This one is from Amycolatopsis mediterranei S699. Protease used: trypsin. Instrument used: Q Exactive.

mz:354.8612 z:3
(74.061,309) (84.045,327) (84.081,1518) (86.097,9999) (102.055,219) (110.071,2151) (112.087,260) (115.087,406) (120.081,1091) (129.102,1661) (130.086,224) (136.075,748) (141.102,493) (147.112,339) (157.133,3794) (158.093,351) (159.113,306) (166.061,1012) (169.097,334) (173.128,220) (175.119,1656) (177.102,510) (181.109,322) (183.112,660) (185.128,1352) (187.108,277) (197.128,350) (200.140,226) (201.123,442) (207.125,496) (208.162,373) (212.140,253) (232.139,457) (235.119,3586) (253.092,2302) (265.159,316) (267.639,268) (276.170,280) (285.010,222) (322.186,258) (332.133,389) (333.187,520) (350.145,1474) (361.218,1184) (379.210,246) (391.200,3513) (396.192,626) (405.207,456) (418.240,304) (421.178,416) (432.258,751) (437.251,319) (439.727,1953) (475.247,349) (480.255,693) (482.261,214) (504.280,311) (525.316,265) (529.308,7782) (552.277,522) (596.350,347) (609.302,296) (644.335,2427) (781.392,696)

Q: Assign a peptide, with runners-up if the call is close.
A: LAPHDPASVR
Confidence in the match: high

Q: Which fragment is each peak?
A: y1 (175.12); y3 (361.22); y4 (432.26); y5 (529.31); y5^2+ (265.16); y6 (644.34); y7 (781.39); y7^2+ (391.20); y8^2+ (439.73); y9^2+ (475.25); b2 (185.13); b5^2+ (267.64); y1-NH3 (158.09); a2 (157.13); internal AP-CO (141.10); internal SV-CO (159.11); internal AP (169.10); internal SV (187.11); internal PH-CO (207.13); internal PH (235.12); internal HD (253.09); internal PHD (350.15); imm L/I (86.10); imm H (110.07); imm R-NH3 (112.09)

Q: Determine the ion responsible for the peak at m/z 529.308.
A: The signal at m/z 529.308 is annotated y5: the last 5 residues (PASVR), charge 1+.

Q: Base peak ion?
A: The ion at m/z 86.097 is imm L/I, corresponding to the immonium ion of leucine or isoleucine.